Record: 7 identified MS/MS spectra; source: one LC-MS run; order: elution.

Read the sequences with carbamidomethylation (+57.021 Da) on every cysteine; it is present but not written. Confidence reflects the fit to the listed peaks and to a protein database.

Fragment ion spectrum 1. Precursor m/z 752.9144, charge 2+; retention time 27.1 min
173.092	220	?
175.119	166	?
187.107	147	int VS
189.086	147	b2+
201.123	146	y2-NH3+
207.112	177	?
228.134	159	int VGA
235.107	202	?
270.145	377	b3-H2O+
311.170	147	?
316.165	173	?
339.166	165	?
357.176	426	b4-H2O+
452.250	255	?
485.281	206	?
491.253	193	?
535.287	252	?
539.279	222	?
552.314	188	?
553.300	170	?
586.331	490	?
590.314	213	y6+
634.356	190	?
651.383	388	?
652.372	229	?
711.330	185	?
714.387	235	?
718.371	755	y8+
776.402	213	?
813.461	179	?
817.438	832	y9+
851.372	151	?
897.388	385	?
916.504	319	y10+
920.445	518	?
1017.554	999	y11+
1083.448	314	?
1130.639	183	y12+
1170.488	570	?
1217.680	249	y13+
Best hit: STVSITVVGASGDLAK, 99%
Mass error: -0.1 ppm; Cleavages seen: 8 of 15; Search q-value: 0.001

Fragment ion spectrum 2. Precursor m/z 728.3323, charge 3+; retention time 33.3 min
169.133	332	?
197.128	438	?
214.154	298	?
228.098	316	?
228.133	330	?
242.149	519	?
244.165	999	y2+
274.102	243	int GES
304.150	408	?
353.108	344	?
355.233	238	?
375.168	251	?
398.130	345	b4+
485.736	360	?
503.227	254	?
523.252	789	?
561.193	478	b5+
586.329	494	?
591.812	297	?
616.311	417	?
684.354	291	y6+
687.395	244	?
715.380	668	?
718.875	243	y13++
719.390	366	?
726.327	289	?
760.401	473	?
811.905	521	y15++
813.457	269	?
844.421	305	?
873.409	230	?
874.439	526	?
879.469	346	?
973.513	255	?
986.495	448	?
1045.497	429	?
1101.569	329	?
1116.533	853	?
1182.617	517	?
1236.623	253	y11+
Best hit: (pyro)-QDGNYGESIYGGKFPDEVPK, 90%
Mass error: -4.8 ppm; Cleavages seen: 6 of 19; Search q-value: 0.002

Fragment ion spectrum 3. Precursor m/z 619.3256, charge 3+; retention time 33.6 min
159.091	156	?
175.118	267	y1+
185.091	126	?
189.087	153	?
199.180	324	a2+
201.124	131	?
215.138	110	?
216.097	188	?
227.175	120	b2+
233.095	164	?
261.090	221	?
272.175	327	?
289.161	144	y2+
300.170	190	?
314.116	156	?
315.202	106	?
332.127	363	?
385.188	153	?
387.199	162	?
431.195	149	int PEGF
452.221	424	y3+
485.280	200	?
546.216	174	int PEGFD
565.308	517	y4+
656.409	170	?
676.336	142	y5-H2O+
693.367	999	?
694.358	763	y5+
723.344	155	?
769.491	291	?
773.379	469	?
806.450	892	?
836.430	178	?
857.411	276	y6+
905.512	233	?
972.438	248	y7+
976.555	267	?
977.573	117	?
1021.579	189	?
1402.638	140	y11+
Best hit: IIKVPEGFDYELYNR, 99%
Mass error: +1.8 ppm; Cleavages seen: 9 of 14; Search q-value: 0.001

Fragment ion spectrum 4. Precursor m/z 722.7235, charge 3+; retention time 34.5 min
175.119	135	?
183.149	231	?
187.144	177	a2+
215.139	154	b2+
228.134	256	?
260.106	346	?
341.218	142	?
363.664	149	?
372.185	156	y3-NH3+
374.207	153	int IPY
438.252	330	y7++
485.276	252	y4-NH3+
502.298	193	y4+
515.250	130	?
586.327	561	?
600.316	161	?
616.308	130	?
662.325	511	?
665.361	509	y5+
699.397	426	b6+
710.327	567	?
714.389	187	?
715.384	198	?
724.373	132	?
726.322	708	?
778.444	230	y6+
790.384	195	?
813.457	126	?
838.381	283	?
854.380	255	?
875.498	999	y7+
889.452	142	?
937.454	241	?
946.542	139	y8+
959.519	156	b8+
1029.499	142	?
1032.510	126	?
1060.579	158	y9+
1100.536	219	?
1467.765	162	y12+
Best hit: LTNEKIPYFNAPIYLQNK, 99%
Mass error: -1.6 ppm; Cleavages seen: 9 of 17; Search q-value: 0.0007

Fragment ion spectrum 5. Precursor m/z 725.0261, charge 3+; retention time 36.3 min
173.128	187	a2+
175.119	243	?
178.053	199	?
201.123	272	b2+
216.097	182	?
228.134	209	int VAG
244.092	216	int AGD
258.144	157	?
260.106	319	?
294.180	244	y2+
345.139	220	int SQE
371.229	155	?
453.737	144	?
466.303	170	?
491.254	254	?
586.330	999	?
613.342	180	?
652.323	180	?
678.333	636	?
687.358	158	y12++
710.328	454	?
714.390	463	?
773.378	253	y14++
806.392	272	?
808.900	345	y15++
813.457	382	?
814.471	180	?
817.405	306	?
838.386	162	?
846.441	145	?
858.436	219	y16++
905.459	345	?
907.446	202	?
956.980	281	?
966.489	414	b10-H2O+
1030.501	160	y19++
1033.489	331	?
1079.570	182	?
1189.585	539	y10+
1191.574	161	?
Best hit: ISQEVAGDALGDEFKGYVFK, 90%
Mass error: -8.0 ppm; Cleavages seen: 8 of 19; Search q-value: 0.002

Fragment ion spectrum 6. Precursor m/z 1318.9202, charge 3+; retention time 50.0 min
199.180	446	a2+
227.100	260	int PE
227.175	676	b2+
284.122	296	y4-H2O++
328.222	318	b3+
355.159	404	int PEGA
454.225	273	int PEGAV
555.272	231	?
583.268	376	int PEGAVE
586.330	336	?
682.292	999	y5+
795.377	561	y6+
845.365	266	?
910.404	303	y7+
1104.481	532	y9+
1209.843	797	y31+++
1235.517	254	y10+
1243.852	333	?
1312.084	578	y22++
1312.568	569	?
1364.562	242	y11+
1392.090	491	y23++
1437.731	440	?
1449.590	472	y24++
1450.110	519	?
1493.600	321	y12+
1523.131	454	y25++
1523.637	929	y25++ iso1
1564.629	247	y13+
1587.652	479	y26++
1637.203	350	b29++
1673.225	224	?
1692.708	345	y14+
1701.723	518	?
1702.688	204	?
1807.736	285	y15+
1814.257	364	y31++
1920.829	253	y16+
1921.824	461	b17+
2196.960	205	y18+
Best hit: LITPEGAVEFDCPDDVYILDQAEEMGHDLPYSCR, 99%
Mass error: -1.2 ppm; Cleavages seen: 20 of 33; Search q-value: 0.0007

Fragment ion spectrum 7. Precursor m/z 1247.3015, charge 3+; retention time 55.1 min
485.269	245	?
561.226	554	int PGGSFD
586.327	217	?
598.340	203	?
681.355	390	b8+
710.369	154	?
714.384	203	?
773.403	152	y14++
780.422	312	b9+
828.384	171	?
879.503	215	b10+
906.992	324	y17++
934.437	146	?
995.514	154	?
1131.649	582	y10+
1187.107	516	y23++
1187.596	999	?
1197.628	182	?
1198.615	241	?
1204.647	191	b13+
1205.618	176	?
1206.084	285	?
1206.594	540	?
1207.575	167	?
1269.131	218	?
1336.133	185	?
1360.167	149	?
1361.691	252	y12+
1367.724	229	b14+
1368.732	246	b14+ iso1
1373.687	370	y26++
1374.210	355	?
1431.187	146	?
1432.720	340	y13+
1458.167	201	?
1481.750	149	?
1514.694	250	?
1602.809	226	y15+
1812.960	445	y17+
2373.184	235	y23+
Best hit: VAGGPLGEVVDPLYPGGSFDPLGLADDPEAFAELKVK, 90%
Mass error: -5.5 ppm; Cleavages seen: 12 of 36; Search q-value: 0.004

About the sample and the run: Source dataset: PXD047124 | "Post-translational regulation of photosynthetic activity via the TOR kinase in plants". The sample originates from Nicotiana benthamiana. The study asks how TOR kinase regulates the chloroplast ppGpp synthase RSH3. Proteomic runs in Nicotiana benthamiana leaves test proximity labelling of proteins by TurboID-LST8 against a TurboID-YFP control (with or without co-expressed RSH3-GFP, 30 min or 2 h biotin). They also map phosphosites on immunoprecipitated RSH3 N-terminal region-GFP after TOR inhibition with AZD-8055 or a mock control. Agroinfiltrated leaves; biotin-labelled proteins enriched on streptavidin beads, or GFP-fusions immunoprecipitated with anti-GFP nanobody beads; on-bead or S-trap trypsin digestion; C18 nanoLC, Q Exactive Plus positive mode, top-10 DDA. Sample conditions: material: leaf; treatment: AZD-8055 (TOR inhibitor); dose: 10 µM. Digested with trypsin. Fragmentation was carried out by HCD.